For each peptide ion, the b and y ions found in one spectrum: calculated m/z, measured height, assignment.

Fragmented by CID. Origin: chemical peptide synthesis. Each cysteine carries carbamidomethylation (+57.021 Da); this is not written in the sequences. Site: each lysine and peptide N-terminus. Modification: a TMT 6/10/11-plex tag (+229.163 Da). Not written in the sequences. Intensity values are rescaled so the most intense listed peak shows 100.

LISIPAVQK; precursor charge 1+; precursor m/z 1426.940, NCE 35
456.338 4 b2
504.334 7 y2
543.370 15 b3
603.403 6 y3
656.454 24 b4
674.440 1 y4
753.507 4 b5
771.493 100 y5
824.544 10 b6
884.577 9 y6
923.613 15 b7
971.609 23 y7
1051.671 20 b8
1084.693 11 y8

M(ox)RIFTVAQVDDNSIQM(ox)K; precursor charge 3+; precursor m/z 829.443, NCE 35
376.276 30 y1
523.311 20 y2
532.810 10 b7 2+
596.839 40 b8 2+
646.391 30 b3
651.370 50 y3
703.887 90 b10 2+
747.377 10 y11 2+
761.400 100 b11 2+
764.454 20 y4
793.459 30 b4
796.911 20 y12 2+
818.422 30 b12 2+
851.486 20 y5
861.938 40 b13 2+
918.480 40 b14 2+
965.529 30 y6
982.509 30 b15 2+
1056.027 10 b16 2+
1064.612 10 b7
1080.556 30 y7
1195.583 20 y8

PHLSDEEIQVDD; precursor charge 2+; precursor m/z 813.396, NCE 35
249.072 1 y2
348.140 1 y3
454.737 1 b6 2+
476.199 3 y4
519.259 5 b7 2+
575.801 10 b8 2+
639.830 87 b9 2+
689.364 100 b10 2+
746.878 67 b11 2+
779.425 6 b5
908.468 3 b6
1037.510 9 b7
1150.594 21 b8
1278.653 4 b9

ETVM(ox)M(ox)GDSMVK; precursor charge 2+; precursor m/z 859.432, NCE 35
359.213 16 b1
376.276 77 y1
433.236 16 y6 2+
460.260 19 b2
475.344 16 y2
559.329 23 b3
580.272 10 y8 2+
693.417 100 y4
706.364 6 b4
808.444 6 y5
1025.448 42 b7
1159.536 10 y8
1243.521 10 b9
1258.604 3 y9
1342.589 26 b10
1359.652 16 y10